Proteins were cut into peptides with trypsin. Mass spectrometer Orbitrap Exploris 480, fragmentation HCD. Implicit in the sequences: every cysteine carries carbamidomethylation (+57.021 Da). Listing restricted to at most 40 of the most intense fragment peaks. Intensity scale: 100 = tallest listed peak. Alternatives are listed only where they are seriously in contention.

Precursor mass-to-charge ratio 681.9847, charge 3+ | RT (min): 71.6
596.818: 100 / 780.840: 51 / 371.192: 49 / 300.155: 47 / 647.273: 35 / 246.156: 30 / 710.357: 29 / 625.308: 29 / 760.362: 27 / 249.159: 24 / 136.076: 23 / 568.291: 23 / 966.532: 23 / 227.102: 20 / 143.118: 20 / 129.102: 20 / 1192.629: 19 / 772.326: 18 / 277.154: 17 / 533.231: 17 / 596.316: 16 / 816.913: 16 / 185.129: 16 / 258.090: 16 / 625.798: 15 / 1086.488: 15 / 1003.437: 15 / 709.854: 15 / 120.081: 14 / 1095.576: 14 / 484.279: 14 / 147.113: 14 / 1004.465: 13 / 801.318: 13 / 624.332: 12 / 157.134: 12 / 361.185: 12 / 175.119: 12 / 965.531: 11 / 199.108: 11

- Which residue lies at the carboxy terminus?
  Arginine, i.e. R.

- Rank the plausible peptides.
  ADIALPCATQNELNGDDAR (very high)

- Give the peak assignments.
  {"175.119": "y1", "246.156": "y2", "361.185": "y3", "533.231": "y5", "647.273": "y6", "760.362": "y7", "1003.437": "y9", "780.840": "y14++", "300.155": "b3", "371.192": "b4", "484.279": "b5", "772.326": "y14-NH3++"}